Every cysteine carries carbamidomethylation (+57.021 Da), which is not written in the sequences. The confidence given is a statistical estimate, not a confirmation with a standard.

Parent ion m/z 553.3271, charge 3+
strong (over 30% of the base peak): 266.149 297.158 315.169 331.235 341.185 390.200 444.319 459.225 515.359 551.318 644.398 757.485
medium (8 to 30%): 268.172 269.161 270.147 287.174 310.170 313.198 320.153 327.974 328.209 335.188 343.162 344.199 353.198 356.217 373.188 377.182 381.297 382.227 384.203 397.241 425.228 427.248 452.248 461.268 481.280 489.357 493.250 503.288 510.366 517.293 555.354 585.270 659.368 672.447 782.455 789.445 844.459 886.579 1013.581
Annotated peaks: a4 at 287.174, b4-H2O at 297.158, b4 at 315.169, y3 at 331.235, internal-GSPV at 341.185, internal-PVF at 344.199, y4 at 444.319, internal-PVFD at 459.225, y5 at 515.359, y6 at 644.398, y7 at 757.485
Rank 1: GLGSPVFDKLEALLAK (90%)
PTMs: none | Molecular formula: C77H128N18O22 | Monoisotopic mass: 1656.9451 Da | Matched intensity: 45% | Bond coverage: 6 of 15 | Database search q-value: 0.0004 | Neutral mass: 1656.959 Da

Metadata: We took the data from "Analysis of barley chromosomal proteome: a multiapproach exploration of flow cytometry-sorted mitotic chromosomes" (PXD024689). The sample material stems from Hordeum vulgare. Formaldehyde-fixed flow-sorted chromosomes were decrosslinked by heat, DNA digested by nuclease, proteins digested with trypsin in-gel or in-solution, peptides fractionated by SCX or reversed-phase microgradient, then nanoLC-MS/MS on a maXis UHR-Q-TOF, top-5 data-dependent CID. Recorded for this sample: strain: Morex. enzyme=trypsin. Spectrometer: maXis.